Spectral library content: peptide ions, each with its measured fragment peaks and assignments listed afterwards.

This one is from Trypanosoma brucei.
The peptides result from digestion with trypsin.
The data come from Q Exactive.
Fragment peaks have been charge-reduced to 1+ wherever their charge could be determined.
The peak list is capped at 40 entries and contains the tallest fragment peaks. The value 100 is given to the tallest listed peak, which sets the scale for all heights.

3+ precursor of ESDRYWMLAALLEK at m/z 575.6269
102.056 : 18% a1
104.053 : 48% Imm-M
120.081 : 46%
129.103 : 33% y1-H2O
130.065 : 48% y2-NH3²⁺
130.087 : 17% y1-NH3
136.076 : 40% Imm-Y
147.113 : 34% y1
157.134 : 19% internal-LA-CO
159.092 : 84% Imm-W
175.120 : 18%
185.129 : 18% internal-LA
199.181 : 16% internal-LL-CO
200.103 : 13%
227.176 : 13% internal-LL
256.166 : 30% internal-LAA
258.146 : 21% y2-H2O
275.140 : 22%
276.156 : 33% y2
369.250 : 24% internal-LAAL
389.241 : 28% y3
470.200 : 27% b4-H2O
502.323 : 24% y4
572.376 : 15%
573.363 : 50% y5
585.333 : 14%
586.325 : 19%
626.327 : 16%
633.263 : 49% b5-H2O
644.398 : 100% y6
685.460 : 17%
757.483 : 71% y7
791.346 : 52%
809.359 : 17% a6
809.366 : 14%
819.346 : 54% b6-H2O
837.351 : 51% b6
950.382 : 42% b7-H2O
968.392 : 52% b7
972.572 : 16%
Assignment confidence: confident